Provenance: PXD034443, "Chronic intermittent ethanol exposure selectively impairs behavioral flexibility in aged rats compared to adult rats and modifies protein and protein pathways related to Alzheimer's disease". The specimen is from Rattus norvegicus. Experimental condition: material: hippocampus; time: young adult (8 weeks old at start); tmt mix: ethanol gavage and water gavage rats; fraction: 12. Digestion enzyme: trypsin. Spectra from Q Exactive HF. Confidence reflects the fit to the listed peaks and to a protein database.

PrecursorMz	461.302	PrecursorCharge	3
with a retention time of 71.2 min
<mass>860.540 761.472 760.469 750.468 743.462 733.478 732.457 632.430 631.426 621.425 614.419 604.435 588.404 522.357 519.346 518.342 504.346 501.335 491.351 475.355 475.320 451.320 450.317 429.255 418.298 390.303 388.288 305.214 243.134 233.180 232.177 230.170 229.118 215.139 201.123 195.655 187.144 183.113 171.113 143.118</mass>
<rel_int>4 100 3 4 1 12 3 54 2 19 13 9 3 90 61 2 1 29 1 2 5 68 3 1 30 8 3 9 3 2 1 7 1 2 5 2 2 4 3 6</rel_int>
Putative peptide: (tmtpro)-ITLEVAK(tmtpro)
Confidence: 0.99
Mods: a TMTpro tag on the N-terminus and a TMTpro tag on K7
Calculated mass: 1380.8837 Da
Intensity explained: 93%
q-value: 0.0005
Protein match: V-type proton ATPase catalytic subunit A (Atp6v1a, A0A1W2Q641)
Residues: 553-559
Protein's organism: Rattus norvegicus
Residues whose order the peaks leave open: none
Fragment annotation:
ion	m/z
y1+	451.32
y2+	522.36
y3+	621.43
y4+	750.47
b1+	418.30
b2+	519.35
b3+	632.43
b4+	761.47
b5+	860.54
y2-H2O+	504.35
y4-H2O+	732.46
b2-H2O+	501.34
b3-H2O+	614.42
b4-H2O+	743.46
a1+	390.30
a2+	491.35
a3+	604.44
a4+	733.48
internal-VA-CO	143.12
internal-VA	171.11
internal-TL-CO	187.14
internal-EV-CO	201.12
internal-TL	215.14
internal-EV	229.12
internal-LE	243.13
intact tag	305.21